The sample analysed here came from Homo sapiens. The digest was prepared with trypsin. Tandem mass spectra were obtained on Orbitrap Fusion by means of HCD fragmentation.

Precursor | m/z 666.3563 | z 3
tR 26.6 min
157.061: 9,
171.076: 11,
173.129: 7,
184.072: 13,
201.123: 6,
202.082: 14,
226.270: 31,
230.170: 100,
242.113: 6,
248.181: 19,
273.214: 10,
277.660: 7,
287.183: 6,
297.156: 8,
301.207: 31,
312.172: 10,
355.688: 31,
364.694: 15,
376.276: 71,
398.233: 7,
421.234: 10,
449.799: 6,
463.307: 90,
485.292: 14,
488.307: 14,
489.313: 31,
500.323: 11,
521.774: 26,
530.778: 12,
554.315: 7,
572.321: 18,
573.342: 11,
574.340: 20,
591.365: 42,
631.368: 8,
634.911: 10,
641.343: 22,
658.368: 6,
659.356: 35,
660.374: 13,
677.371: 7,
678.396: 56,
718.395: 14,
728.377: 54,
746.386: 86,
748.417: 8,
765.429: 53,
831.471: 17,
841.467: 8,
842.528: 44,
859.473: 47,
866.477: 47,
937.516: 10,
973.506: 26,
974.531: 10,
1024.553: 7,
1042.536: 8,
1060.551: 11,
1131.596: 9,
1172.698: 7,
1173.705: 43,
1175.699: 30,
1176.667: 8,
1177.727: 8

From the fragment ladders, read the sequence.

The precursor ion (m/z 666.3563, charge 3+) has a neutral mass of 1996.047 Da.

y-ion series, C-terminus onward, starting at 19.018 (water plus a proton):
y1 376.276: +357.258 = K(+229.16)
y2 463.307: +87.031 = S
y3 591.365: +128.058 = Q
y4 678.396: +87.031 = S
y5 765.429: +87.033 = S
y6 866.477: +101.048 = T
y7 937.516: +71.039 = A
y8 1024.553: +87.037 = S
How far from the last y ion to MH+? 972.50 = a stretch that the mass alone does not identify

Reading the b ions from the N-terminus, with a proton (1.007) as the start:
b1 301.207: +300.200 = A with the terminal +229.16
b3 485.292: +184.085 = possibly P + S (order not shown)
b4 572.321: +87.029 = S
b5 659.356: +87.035 = S
b6 746.386: +87.030 = S
b7 859.473: +113.087 = L/I
b8 973.506: +114.033 = N
b9 1060.551: +87.045 = S
b10 1131.596: +71.045 = A

Partial sequence: (tmt)-A{184.085}SSSLNSATSSQSK(tmt). I and L are not distinguished.

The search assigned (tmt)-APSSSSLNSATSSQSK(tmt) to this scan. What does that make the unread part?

Gap 184.085 -> PS (184.085)
Calculated mass 1996.048 Da; observed 1996.047 Da.

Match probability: 0.99
Ions assigned: 376.28 y1, 463.31 y2, 591.37 y3, 678.40 y4, 765.43 y5, 866.48 y6, 937.52 y7, 1024.55 y8, 301.21 b1, 485.29 b3, 572.32 b4, 659.36 b5, 746.39 b6, 859.47 b7, 973.51 b8, 1060.55 b9, 1131.60 b10, 574.34 y3-NH3, 287.18 y3-H2O^2, 554.32 b4-H2O, 641.34 b5-H2O, 728.38 b6-H2O, 841.47 b7-H2O, 1042.54 b9-H2O, 273.21 a1, 718.40 a6, 831.47 a7, 173.13 int(SL-CO), 184.07 int(NS-H2O), 201.12 int(SL), 202.08 int(NS), 230.17 intact tag